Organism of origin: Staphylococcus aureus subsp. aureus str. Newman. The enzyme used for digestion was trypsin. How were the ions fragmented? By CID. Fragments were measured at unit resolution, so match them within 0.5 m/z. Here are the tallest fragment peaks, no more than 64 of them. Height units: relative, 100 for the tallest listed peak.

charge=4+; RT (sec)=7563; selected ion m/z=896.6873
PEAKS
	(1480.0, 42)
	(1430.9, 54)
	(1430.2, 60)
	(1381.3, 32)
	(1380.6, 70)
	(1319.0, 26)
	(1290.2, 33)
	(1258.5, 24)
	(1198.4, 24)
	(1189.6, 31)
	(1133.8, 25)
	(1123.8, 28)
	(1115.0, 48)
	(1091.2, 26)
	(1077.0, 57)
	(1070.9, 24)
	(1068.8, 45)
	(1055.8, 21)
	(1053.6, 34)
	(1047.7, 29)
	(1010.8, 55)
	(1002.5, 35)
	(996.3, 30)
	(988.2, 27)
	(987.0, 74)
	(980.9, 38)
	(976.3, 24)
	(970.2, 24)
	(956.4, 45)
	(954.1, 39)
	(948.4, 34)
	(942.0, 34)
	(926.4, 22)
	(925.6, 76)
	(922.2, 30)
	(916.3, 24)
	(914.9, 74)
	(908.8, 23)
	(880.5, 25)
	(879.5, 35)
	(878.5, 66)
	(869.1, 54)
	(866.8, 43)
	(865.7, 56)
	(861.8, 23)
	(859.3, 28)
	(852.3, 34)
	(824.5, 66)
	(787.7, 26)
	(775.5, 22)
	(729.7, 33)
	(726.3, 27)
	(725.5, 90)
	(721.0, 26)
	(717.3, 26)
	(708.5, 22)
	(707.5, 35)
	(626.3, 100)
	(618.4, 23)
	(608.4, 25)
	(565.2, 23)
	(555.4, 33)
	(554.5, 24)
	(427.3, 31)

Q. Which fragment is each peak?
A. y4 427.3, y5 555.4, y6-H2O 608.4, y6 626.3, y7 725.5, y7 iso1 726.3, b14(2+) 787.7, y8 824.5, b15(2+) 869.1, b16(2+) 925.6, b25(3+) 954.1, b17(2+) 976.3, b26(3+) 987.0, y27(3+) or b18-H2O(2+) 1002.5, b27(3+) 1010.8, b28(3+) 1053.6, b29(3+) 1077.0, b30(3+) 1115.0, b20(2+) 1133.8, y11 1189.6, b21(2+) 1198.4, b24(2+) 1380.6, b25(2+) 1430.2, b26(2+) 1480.0

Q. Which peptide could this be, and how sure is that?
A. K(+8)VDLDTHAITDQIDYLTADEEDSYVVAQANSK(+8)
Conf.: confident

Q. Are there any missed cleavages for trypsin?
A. The peptide contains none.